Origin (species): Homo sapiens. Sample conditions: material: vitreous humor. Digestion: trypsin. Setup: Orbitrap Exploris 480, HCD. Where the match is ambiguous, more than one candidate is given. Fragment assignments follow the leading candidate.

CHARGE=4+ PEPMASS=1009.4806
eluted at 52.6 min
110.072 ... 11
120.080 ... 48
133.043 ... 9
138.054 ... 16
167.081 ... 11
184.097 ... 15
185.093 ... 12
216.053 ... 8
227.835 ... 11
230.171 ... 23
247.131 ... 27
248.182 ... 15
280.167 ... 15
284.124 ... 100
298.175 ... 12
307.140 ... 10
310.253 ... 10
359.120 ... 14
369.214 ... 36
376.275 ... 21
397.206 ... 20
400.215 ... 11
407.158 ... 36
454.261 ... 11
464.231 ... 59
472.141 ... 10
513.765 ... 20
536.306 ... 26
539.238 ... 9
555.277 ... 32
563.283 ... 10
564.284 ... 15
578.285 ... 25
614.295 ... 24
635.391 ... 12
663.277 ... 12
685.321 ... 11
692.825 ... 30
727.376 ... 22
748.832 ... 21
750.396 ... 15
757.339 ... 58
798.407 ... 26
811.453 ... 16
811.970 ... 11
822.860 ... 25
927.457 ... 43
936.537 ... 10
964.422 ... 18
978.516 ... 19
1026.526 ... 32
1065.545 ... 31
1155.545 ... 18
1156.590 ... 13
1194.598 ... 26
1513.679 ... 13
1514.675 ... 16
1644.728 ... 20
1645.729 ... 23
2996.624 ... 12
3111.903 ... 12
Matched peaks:
- int(PAD), 284.124
- b6²⁺, 464.231
- b11²⁺, 757.339
- Imm-F, 120.080
- b6, 927.457
- int(PSLA), 369.214
- int(PSLAAD), 555.277
- b7, 1026.526
- y6, 1065.545
- b10²⁺, 692.825
- y7, 1194.598
- y2, 536.306
- b5, 798.407
- b12²⁺, 822.860
- b8²⁺, 578.285
- b3, 614.295
- cleaved tag, 230.171
- b12 13C, 1645.729
- b4, 727.376
- y1, 376.275
- b11-NH3²⁺, 748.832
- int(PADL), 397.206
- b7²⁺, 513.765
- b12, 1644.728
- y5, 978.516
- b15²⁺, 964.422
- b8, 1155.545
- b11 13C, 1514.675
- int(LPS-H2O), 280.167
- y4, 750.396
- int(END), 359.120
- b11, 1513.679
- int(PS), 185.093
- int(LPS), 298.175
- int(PS-H2O), 167.081
- Imm-H, 110.072
- b2, 454.261
- Imm-C(cam), 133.043
First choice: [TMT6plex]-SHC[Carbamidomethyl]IAEVENDEMPADLPSLAADFVESK[Succinyl]DVC[Carbamidomethyl]K[TMT6plex], strong
Theoretical neutral mass: 4033.9001 Da
Precursor error: -1.7 ppm
Explained intensity: 76%
Bond coverage: 17 of 30
Organism: Homo sapiens
Measured neutral mass: 4033.893 Da